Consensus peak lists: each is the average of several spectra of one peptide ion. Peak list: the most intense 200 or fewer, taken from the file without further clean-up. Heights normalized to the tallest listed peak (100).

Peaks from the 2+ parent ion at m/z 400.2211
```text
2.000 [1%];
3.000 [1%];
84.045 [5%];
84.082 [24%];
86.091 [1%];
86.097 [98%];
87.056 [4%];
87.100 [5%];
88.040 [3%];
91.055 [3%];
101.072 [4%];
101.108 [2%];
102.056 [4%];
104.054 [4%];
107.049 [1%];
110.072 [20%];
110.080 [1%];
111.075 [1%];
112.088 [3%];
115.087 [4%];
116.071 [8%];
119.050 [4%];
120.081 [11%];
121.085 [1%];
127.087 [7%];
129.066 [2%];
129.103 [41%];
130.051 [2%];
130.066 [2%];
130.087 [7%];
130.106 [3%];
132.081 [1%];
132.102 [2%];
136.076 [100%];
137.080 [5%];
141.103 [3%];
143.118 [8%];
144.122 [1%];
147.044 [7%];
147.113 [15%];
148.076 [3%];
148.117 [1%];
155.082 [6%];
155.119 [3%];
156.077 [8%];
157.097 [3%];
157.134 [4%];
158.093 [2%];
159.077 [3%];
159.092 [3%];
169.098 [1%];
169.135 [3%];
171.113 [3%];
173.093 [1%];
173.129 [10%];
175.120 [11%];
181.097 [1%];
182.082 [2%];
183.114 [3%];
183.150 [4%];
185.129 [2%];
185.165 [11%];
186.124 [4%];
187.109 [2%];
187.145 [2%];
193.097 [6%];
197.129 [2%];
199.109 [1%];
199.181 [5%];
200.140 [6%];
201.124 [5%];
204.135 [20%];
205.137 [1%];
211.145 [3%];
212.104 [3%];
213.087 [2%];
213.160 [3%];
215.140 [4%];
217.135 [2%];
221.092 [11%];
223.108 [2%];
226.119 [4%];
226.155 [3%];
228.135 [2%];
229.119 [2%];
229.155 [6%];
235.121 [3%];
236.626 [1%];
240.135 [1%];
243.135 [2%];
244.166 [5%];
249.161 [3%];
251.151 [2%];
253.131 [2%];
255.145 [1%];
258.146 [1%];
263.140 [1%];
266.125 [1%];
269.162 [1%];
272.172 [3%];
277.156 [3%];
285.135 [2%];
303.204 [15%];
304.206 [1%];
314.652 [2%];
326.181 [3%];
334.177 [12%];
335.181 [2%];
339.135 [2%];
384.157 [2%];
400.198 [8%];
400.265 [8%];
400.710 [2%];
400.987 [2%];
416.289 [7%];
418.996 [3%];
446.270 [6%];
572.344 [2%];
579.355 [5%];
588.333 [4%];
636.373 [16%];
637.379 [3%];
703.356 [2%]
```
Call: YGYLVGK (0.99)
Molecular formula: C39H58N8O10
Residues the ladder does not order: none
Marked peaks:
mz,ion
84.082,Imm-K-NH3
86.097,Imm-L/I
87.100,Imm-L/I iso1
101.108,Imm-K
129.103,y1-H2O
130.087,y1-NH3
136.076,Imm-Y
137.080,Imm-Y iso1
147.113,y1
148.117,y1 iso1
157.097,internal VG
185.165,internal LV-CO
186.124,y2-H2O
187.109,y2-NH3
193.097,a2
204.135,y2
205.137,y2 iso1
213.160,internal LV
221.092,b2
249.161,internal YL-CO
277.156,internal YL
303.204,y3
304.206,y3 iso1
334.177,internal GYL
335.181,internal GYL iso1
384.157,b3
416.289,y4
579.355,y5
636.373,y6
637.379,y6 iso1

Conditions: Organism of origin: Escherichia coli. Which fragmentation method? HCD.